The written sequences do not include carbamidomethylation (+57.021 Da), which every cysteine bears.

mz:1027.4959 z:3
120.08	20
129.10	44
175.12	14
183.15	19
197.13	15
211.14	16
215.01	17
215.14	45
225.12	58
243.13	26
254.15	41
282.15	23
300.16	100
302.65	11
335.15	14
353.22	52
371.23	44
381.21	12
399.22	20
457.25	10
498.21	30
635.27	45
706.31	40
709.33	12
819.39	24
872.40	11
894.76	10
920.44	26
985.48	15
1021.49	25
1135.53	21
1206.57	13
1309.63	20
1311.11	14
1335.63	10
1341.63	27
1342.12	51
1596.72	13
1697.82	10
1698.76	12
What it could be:
1. ELGVPIVM[+15.9949]HDYLTGGFT[+27.9949]ANTTLAHYCR (confidence 0.75)
2. ELGVPIVM[+15.9949]HDYLT[+27.9949]GGFTANTTLAHYCR (confidence 0.10)
Positional isomers that this scan does not fully resolve.
Peak labels, taking the likeliest candidate:
imm(F) 120.08
y1 175.12
internal PI-CO 183.15
internal VP 197.13
internal PI 211.14
a2 215.14
b2-H2O 225.12
b2 243.13
internal GVP 254.15
b3-H2O 282.15
b3 300.16
y2 335.15
a4 371.23
b4-H2O 381.21
b4 399.22
internal PIVM[+15.9949] 457.25
y3 498.21
y4 635.27
y5 706.31
internal PIVM[+15.9949]HD 709.33
y6 819.39
y7 920.44
y8 1021.49
y9 1135.53
y10 1206.57
y23-CH4SO++ 1309.63
y23++ 1341.63
y14 1596.72

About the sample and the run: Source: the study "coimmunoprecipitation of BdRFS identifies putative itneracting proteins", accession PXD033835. Taxonomy: Brachypodium distachyon. Digestion enzyme: trypsin. For these measurements the instrument was Q Exactive HF and fragmentation was done by HCD.